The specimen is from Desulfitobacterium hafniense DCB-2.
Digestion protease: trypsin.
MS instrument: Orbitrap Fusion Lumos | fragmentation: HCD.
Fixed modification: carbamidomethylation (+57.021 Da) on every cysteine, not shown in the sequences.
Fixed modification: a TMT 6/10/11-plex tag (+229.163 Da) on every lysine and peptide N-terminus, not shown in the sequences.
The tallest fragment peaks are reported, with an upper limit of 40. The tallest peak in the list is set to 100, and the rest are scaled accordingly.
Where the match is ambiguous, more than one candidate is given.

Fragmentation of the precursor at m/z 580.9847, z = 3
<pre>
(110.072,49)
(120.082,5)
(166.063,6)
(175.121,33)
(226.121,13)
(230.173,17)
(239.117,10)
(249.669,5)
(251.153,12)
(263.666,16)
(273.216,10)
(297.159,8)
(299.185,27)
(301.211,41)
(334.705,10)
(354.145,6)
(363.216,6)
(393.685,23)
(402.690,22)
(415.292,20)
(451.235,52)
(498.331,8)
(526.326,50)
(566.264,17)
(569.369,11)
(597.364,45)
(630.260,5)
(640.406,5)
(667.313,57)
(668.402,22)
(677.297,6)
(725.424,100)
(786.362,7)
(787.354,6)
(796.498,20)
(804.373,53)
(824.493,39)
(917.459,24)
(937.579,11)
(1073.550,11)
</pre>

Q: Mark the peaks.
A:
110.072,imm. H
120.082,imm. F
175.121,y(1)
226.121,y(3)^2+
230.173,tag ion
239.117,HT internal
251.153,IH internal
273.216,a(1)
297.159,PQA internal
301.211,b(1)
354.145,HTD internal
393.685,y(6)-H2O^2+
402.690,y(6)^2+
451.235,y(3)
498.331,a(3)
526.326,b(3)
566.264,y(4)
569.369,a(4)
597.364,b(4)
640.406,a(5)
667.313,y(5)
668.402,b(5)
725.424,b(6)
786.362,y(6)-H2O
787.354,y(6)-NH3
796.498,a(7)
804.373,y(6)
824.493,b(7)
917.459,y(7)
937.579,b(8)
1073.550,y(9)

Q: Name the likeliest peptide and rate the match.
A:
1. APQAAGVIHTDFER, probability 0.99

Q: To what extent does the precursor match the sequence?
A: The error is +9.5 ppm, given a calculated m/z of 580.9792.

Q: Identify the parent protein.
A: Ribosome-binding ATPase YchF (ychF, B8G0J5), residues 304 to 317.

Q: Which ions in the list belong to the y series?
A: y1, y3, y4, y5, y6, y7 and y9.

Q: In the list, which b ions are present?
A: b1, b3, b4, b5, b6, b7 and b8.